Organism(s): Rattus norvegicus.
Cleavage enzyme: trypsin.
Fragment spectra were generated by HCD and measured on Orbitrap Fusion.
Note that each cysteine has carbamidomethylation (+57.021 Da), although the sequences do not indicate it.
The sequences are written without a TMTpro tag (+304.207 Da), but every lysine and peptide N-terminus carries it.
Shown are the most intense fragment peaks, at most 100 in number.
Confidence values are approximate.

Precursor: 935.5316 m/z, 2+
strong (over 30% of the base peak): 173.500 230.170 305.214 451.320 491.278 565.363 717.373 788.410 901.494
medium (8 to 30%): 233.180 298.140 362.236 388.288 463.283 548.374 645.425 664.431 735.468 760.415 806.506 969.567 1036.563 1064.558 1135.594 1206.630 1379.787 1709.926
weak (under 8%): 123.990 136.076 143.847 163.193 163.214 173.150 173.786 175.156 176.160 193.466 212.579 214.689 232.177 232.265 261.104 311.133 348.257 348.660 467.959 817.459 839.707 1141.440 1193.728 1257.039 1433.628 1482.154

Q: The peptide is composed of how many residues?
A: It contains 12 residues.

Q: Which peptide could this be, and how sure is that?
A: GEPEALYAAVNK
Confidence in the match: confident, 99%

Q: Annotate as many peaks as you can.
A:
451.320: y1
565.363: y2
664.431: y3
735.468: y4
806.506: y5
969.567: y6
1379.787: y10
362.236: b1
491.278: b2
717.373: b4
788.410: b5
901.494: b6
1064.558: b7
1135.594: b8
1206.630: b9
463.283: a2
760.415: a5
1036.563: a7
298.140: internal-PEA
136.076: immonium Y
305.214: tag ion